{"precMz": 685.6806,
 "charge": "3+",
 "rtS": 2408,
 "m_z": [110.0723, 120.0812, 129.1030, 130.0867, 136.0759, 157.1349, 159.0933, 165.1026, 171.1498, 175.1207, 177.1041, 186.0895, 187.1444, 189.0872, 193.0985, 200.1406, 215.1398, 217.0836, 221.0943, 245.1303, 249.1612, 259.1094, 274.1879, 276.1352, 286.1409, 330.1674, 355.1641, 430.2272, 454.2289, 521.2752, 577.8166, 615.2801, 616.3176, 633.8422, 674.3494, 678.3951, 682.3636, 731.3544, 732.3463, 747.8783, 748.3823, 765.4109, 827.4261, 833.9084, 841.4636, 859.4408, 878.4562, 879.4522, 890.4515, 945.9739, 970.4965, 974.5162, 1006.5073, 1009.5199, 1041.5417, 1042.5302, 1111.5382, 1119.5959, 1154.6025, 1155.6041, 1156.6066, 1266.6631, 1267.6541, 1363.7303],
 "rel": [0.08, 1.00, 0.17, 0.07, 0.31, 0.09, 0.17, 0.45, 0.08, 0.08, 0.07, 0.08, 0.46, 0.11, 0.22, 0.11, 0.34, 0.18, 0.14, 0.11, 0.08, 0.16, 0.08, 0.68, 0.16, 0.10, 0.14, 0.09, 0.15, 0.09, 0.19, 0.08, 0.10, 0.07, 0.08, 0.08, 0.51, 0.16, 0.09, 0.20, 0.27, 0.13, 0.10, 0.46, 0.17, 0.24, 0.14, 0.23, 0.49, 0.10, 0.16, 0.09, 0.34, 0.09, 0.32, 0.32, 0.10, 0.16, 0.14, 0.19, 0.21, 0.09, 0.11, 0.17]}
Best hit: FQIGDMPFLFKDNQGAAR, probability 99%
Modifications: none
Calculated mass: 2054.0044 Da
Mass error: +7.6 ppm
Bonds covered: 11 of 17
Protein match: C4-dicarboxylate-binding protein DctP (SAMN02745219_01625, A0A1M6G534)
Precursor neutral mass: 2054.020 Da
Identified fragments: imm(F) 120.0812; y1 175.1207; QG internal 186.0895; PF internal 245.1303; b2-NH3 259.1094; b2 276.1352; IGD internal 286.1409; y8^2 430.2272; y6 616.3176; y11^2 633.8422; y12^2 682.3636; y7 731.3544; y13^2 747.8783; y13^2+i 748.3823; y15^2 833.9084; y8 859.4408; y16^2 890.4515; y17-NH3^2 945.9739; y9 1006.5073; y10 1119.5959; y11 1266.6631; y12 1363.7303

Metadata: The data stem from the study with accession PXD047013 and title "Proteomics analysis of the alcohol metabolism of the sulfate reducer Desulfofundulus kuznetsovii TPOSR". The biological source of the sample is Desulfofundulus sp. TPOSR. Sample details: strain: TPOSR (DSM 110707); genome: GCF_011393055.1; material: cells; treatment: lactate (20 mM) as electron donor; time: mid-exponential phase. Protease: trypsin. The measurements used Orbitrap Exploris 480 as the mass spectrometer and HCD for fragmentation.